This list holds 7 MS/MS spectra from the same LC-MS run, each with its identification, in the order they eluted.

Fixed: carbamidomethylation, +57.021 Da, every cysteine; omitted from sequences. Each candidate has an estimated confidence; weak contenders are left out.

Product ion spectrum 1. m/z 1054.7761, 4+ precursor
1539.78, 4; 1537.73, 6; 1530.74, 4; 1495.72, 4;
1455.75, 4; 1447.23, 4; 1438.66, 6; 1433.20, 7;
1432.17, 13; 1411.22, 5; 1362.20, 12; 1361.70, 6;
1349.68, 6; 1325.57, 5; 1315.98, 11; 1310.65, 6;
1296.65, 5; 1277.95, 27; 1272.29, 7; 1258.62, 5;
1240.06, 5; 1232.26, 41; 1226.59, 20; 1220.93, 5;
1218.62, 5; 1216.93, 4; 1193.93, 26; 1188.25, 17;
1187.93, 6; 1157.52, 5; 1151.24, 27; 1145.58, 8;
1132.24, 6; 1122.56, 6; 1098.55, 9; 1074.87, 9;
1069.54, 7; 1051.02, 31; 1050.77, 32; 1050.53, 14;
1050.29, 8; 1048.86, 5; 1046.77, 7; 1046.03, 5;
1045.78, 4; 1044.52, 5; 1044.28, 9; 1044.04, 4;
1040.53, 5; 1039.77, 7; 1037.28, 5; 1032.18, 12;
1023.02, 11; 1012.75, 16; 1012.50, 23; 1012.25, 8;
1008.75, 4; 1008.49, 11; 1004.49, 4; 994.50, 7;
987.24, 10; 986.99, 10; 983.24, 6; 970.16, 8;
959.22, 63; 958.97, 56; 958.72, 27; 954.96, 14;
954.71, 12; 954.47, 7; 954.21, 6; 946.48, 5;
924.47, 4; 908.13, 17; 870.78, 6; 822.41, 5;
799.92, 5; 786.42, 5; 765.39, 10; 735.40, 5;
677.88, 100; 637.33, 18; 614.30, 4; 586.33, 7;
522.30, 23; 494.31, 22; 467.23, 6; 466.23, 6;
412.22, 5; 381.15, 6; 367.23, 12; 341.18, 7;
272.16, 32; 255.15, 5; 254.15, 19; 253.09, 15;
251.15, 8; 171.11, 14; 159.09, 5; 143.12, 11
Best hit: AVTLHDQGTAQWADLSSQFYLREEDIGKNRAEVSQPR [0.99]
Peak labels:
ion	m/z
a2	143.12
immonium W	159.09
b2	171.11
internal-LH	251.15
internal-HD	253.09
b3-H2O	254.15
y2-NH3	255.15
b3	272.16
b4-H2O	367.23
internal-HDQ	381.15
internal-VSQP	412.22
internal-TLHD	467.23
a5	494.31
b5	522.30
y5	586.33
b6	637.33
y12++	677.88
y13++	735.40
b7	765.39
y7	786.42
y14++	799.92
b8	822.41
y23+++	908.13
y24+++	946.48
y25+++	970.16
y34++++	986.99
y34++++ 13C	987.24
b10	994.50
y35++++	1012.25
y35++++ 13C	1012.50
y35++++ 13C2	1012.75
y26+++	1032.18
parent-H2O++++	1050.29
parent-NH3++++	1050.53
parent-NH3++++ 13C	1050.77
parent-NH3++++ 13C2	1051.02
y27+++	1074.87
y28+++	1098.55
b11	1122.56
y29+++	1132.24
y19-NH3++	1145.58
y30+++	1151.24
y31+++	1193.93
y32+++	1232.26
y33+++	1277.95
y22-NH3++	1296.65
y23++	1361.70
y23++ 13C	1362.20

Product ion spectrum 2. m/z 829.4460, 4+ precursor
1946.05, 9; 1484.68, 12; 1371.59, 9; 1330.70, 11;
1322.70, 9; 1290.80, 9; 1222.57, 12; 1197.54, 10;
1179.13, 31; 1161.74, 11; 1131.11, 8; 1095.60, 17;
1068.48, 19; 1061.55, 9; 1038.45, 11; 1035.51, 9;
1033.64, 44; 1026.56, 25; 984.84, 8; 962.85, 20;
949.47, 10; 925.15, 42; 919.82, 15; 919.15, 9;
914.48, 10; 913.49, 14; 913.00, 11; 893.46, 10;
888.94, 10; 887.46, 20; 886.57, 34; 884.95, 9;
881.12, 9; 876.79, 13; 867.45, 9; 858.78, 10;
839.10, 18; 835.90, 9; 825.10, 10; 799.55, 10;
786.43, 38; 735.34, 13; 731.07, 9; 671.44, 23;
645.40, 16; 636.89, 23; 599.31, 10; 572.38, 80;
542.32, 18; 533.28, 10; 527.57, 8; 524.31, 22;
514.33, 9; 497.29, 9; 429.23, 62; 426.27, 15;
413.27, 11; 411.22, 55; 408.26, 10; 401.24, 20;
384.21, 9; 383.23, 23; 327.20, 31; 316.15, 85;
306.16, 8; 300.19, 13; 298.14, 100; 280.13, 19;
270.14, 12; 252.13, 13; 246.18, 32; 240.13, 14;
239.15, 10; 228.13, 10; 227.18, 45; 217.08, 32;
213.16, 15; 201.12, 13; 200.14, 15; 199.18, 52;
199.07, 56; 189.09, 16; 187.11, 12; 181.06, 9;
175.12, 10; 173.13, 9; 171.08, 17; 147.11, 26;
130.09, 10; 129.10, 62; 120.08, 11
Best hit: ESVLIISTDPAHNISDAFDQKFSKVPTKVK [0.99]
Peak labels:
ion	m/z
immonium F	120.08
y1-H2O	129.10
y1-NH3	130.09
y1	147.11
internal-IS-CO	173.13
internal-SV	187.11
a2	189.09
b2-H2O	199.07
internal-LI-CO	199.18
internal-NI-CO	200.14
internal-IS	201.12
internal-VL	213.16
b2	217.08
internal-LI	227.18
internal-NI	228.13
y2	246.18
b3-H2O	298.14
internal-SVL	300.19
internal-PAH	306.16
b3	316.15
internal-PTK	327.20
a4	401.24
b4-H2O	411.22
internal-SVLI	413.27
internal-KVPT	426.27
b4	429.23
a5	514.33
b5-H2O	524.31
internal-PAHNI	533.28
b5	542.32
y5	572.38
y11-NH3++	636.89
y11++	645.40
y6	671.44
y21+++	786.43
y7	799.55
y8	886.57
y24+++	887.46
y16++	913.00
y25+++	925.15
y26+++	962.85
y18++	1026.56
y9	1033.64
y10	1161.74
y21++	1179.13
y24++	1330.70

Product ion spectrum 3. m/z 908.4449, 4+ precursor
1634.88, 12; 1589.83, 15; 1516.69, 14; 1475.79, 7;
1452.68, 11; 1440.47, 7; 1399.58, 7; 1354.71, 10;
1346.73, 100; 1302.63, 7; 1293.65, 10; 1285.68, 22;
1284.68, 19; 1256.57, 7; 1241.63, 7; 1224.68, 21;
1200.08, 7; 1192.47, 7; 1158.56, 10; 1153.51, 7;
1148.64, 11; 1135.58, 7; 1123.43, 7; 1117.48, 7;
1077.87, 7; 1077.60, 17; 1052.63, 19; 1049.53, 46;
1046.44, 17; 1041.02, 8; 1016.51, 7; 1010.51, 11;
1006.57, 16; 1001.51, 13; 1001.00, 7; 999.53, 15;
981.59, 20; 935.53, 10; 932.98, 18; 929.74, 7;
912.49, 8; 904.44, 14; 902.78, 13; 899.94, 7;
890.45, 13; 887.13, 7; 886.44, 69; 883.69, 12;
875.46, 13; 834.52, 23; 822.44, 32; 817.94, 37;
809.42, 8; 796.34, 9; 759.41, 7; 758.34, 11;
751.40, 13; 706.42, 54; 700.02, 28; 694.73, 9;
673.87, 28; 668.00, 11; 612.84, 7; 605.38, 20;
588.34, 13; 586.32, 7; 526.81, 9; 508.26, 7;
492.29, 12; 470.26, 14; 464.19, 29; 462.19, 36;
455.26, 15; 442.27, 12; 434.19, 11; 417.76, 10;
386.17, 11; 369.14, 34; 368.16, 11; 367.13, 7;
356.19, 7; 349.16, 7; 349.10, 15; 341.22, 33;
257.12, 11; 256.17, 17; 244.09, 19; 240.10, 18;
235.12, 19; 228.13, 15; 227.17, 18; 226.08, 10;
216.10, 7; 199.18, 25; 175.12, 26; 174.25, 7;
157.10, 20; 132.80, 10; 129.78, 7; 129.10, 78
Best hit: QQEVETELKM(+15.99)WDPHNDPNAQGDAFKTLFVAR [0.90]
Peak labels:
ion	m/z
y1	175.12
b2-NH3	240.10
internal-GDA	244.09
b2	257.12
internal-PHN	349.16
internal-HND	367.13
b3-H2O	368.16
b3-NH3	369.14
b3	386.17
y7++	417.76
internal-DPHN	464.19
y4	492.29
y9++	526.81
y5	605.38
y11++	612.84
y19+++	700.02
y6	706.42
b12-H2O++	758.34
y15-NH3++	809.42
y15++	817.94
y7	834.52
y16++	875.46
y8	981.59
y18++	1001.00
y18++ 13C	1001.51
y19-NH3++	1041.02
y19++	1049.53
y9	1052.63
y21++	1200.08
y11	1224.68
y15	1634.88

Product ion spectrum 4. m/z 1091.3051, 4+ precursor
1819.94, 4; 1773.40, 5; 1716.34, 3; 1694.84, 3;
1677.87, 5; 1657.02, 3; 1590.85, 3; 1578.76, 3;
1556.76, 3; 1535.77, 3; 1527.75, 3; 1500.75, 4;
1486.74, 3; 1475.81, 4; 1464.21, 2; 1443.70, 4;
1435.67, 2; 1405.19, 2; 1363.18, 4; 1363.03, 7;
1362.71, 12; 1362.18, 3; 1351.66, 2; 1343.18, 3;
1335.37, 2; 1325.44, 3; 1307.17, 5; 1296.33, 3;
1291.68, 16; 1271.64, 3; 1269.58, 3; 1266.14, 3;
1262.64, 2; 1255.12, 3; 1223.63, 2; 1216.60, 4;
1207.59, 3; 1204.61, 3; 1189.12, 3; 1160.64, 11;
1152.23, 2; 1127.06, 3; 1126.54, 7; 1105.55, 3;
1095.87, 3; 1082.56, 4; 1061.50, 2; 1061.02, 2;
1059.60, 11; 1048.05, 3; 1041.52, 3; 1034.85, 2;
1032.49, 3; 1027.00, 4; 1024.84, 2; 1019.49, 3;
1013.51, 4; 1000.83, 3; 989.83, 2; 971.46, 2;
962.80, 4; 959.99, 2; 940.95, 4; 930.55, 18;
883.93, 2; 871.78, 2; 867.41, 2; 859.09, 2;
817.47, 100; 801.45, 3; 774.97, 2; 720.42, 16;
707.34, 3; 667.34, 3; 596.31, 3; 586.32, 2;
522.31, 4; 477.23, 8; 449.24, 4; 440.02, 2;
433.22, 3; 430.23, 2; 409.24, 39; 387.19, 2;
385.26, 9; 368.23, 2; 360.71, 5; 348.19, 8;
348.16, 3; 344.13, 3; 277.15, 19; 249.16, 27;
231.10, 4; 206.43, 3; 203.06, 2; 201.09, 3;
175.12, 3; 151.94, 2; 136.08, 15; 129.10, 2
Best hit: YLAEFATGNDRKEAAENSLVAYKAASDIAMTELPPTHPIR picked at isotope +1 [0.90]
Peak labels:
ion	m/z
immonium Y	136.08
y1	175.12
internal-AE	201.09
internal-SD	203.06
internal-TE	231.10
a2	249.16
b2	277.15
internal-AEF	348.16
b3	348.19
y6++	360.71
y3-NH3	368.23
y3	385.26
internal-ASDI	387.19
y7++	409.24
internal-PPTH	433.22
a4	449.24
b4	477.23
y4	522.31
y6	720.42
y7	817.47
b24+++	871.78
b16++	883.93
y8	930.55
b17++	940.95
b27+++	962.80
b19-NH3++	1032.49
y9	1059.60
y20-H2O++	1082.56
y10	1160.64
y22-NH3++	1189.12
b22++	1207.59
b23-H2O++	1262.64
b23++	1271.64
y11	1291.68
b24++	1307.17
y12	1362.71
b27++	1443.70
y13	1475.81
b29++	1535.77
y14	1590.85
y15	1677.87
b32++	1716.34
y17	1819.94

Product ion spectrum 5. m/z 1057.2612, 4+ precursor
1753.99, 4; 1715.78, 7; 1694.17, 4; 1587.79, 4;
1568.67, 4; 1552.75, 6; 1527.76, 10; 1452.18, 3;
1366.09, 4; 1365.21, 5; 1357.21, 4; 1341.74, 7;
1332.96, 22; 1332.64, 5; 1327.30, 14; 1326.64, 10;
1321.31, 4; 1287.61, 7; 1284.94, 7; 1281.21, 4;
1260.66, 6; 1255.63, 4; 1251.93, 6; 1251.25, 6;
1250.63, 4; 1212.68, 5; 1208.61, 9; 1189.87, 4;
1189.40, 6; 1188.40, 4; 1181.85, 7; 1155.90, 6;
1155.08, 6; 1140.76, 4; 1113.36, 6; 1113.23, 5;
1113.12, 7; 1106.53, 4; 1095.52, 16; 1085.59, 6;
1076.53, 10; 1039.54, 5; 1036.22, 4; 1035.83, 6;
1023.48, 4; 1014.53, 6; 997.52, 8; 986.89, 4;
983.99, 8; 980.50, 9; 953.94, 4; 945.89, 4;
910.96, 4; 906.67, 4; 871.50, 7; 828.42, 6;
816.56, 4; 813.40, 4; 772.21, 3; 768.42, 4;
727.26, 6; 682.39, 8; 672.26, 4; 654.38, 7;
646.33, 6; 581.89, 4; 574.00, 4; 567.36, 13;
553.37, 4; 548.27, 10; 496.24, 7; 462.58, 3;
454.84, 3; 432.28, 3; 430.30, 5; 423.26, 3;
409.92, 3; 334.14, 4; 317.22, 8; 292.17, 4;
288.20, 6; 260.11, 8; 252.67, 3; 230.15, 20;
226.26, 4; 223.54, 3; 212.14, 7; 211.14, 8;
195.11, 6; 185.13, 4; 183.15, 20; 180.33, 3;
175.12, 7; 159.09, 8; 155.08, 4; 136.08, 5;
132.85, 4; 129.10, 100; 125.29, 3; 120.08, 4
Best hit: TKPIWTRNPDDITNEEYGEFYKSLTNDWEDHLAVK picked at isotope +1 [0.90]
Peak labels:
ion	m/z
immonium F	120.08
y1-H2O	129.10
immonium Y	136.08
immonium W	159.09
b2-H2O	212.14
b2	230.15
y3	317.22
internal-GEF	334.14
b4-NH3	423.26
y4	430.30
y9-NH3++	548.27
y5	567.36
internal-PIWTR	654.38
y6	682.39
internal-PIWTRN	768.42
y14++	828.42
y8-NH3	980.50
y8	997.52
y18++	1076.53
y9-NH3	1095.52
b33+++	1327.30
y33+++	1332.64
y13	1527.76

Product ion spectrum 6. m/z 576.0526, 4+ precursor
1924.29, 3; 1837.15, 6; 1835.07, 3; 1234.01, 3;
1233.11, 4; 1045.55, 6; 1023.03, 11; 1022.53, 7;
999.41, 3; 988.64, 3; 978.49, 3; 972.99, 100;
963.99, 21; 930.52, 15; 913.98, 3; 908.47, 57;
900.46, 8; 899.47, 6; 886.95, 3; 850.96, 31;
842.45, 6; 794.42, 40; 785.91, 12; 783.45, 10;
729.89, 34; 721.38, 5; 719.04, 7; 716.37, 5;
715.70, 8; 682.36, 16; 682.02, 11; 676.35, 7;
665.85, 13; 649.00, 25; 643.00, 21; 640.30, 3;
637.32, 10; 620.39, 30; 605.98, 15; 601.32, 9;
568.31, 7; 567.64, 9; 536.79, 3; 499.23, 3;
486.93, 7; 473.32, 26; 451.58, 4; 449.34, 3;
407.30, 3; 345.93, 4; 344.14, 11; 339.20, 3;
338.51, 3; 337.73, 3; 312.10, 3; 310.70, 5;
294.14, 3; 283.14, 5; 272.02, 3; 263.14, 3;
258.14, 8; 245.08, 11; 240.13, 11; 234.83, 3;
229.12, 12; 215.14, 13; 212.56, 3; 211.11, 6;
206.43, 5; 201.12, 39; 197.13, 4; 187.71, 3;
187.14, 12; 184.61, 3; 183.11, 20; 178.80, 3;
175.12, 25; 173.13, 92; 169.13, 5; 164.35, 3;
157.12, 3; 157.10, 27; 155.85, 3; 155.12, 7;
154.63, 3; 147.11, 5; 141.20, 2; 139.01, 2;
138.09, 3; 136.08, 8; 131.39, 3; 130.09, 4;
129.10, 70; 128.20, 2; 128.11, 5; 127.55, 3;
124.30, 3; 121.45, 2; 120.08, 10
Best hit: (+43.01)-LTVEDLEKERDFYFGKLR [0.99]
Peak labels:
ion	m/z
immonium F	120.08
a1	129.10
immonium Y	136.08
b1	157.10
internal-TV-CO	173.13
y1	175.12
internal-TV-H2O	183.11
internal-TV	201.12
internal-VE-H2O	211.11
internal-VE	229.12
b2-H2O	240.13
internal-ED	245.08
b2	258.14
y5++	310.70
b3-H2O	339.20
internal-VED	344.14
y4	473.32
y11+++	486.93
y13+++	567.64
y9++	601.32
y14+++	605.98
y5	620.39
y15+++	649.00
y10++	665.85
y16+++	682.02
y16+++ 13C	682.36
y17+++	715.70
y11-NH3++	721.38
y11++	729.89
y6	783.45
y12-NH3++	785.91
y12++	794.42
y13-NH3++	842.45
y13++	850.96
y14-H2O++	899.47
y14++	908.47
y7	930.52
y15-H2O++	963.99
y15++	972.99
y16++	1022.53
y16++ 13C	1023.03
y8	1045.55

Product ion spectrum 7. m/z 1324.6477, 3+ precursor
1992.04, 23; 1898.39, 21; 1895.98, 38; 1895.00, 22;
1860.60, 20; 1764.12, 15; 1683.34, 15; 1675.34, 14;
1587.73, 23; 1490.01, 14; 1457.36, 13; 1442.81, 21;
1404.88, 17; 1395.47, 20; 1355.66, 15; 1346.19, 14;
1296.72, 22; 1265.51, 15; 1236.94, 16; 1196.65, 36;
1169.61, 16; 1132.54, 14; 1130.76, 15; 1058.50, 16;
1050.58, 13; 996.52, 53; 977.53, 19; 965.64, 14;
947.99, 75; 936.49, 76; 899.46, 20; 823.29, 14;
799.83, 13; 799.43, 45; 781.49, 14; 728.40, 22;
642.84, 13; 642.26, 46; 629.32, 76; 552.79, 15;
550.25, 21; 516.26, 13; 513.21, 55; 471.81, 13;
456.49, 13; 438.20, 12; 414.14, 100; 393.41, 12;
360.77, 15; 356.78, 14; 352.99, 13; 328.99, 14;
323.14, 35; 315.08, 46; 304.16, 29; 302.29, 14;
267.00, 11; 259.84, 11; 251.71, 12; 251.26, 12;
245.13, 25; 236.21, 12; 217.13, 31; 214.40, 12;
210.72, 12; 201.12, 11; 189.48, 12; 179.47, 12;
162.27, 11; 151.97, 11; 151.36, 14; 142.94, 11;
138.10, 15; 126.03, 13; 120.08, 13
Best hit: (+42.01)-NCVVELNFGQKEEPFFPPPEEFVFIHAVPVEER [0.90]
Peak labels:
ion	m/z
immonium F	120.08
y2	304.16
internal-PPPEE	550.25
y5	629.32
y6	728.40
y7	799.43
y15++	899.46
y8	936.49
y16++	947.99
y17++	996.52
y10	1196.65
y17	1992.04

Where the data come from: The sample comes from Homo sapiens. Recorded for this sample: clinical group: histologically normal; time: fetal; material: ovary; extract: basic reversed-phase peptide fractionation; method: basic reversed-phase fractionation, LTQ Orbitrap Elite; fraction: 16. Proteolytic enzyme: trypsin. Method used for fragmentation: HCD.